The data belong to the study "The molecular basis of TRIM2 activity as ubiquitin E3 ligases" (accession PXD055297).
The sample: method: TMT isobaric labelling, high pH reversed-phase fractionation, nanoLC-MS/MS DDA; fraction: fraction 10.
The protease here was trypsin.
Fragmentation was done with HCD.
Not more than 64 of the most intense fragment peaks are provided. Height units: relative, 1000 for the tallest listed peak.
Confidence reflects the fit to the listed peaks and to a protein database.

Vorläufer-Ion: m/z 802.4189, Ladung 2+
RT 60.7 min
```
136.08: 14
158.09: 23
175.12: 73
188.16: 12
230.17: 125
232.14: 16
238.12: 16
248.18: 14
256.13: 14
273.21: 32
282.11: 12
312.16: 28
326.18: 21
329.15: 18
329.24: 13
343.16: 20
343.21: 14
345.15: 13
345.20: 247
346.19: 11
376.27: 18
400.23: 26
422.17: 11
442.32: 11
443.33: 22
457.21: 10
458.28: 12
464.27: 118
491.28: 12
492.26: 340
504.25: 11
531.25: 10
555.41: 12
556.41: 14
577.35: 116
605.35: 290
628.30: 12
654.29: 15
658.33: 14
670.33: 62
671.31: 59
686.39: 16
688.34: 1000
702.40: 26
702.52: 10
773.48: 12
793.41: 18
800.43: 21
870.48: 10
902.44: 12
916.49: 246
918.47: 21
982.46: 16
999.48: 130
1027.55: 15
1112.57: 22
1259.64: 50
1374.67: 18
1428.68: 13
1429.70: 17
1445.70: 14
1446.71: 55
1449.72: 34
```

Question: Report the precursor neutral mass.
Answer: 1602.823 Da, obtained as 2 × (m/z − 1.00728).

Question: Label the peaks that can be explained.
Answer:
175.12 → y1 +R
232.14 → y2 +G
504.25 → y5 +ASN
688.34 → y7 +PS
999.48 → y10 +PVD
1112.57 → y11 +L
1259.64 → y12 +F
345.20 → b1 +(+229.16)-D
492.26 → b2 +F
605.35 → b3 +L
702.40 → b4 +P
916.49 → b6 +VD
1429.70 → b12
158.09 → y1-17
329.15 → y3-17
670.33 → y7-18
671.31 → y7-17
982.46 → y10-17
464.27 → a2
577.35 → a3
793.41 → p-18^2
238.12 → int(PSA-18)
256.13 → int(PSA)
312.16 → int(PVD)
343.16 → int(PSAS)
230.17 → whole tag

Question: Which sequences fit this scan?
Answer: (+229.16)-DFLPVDPSASNGR
Reliability: 99%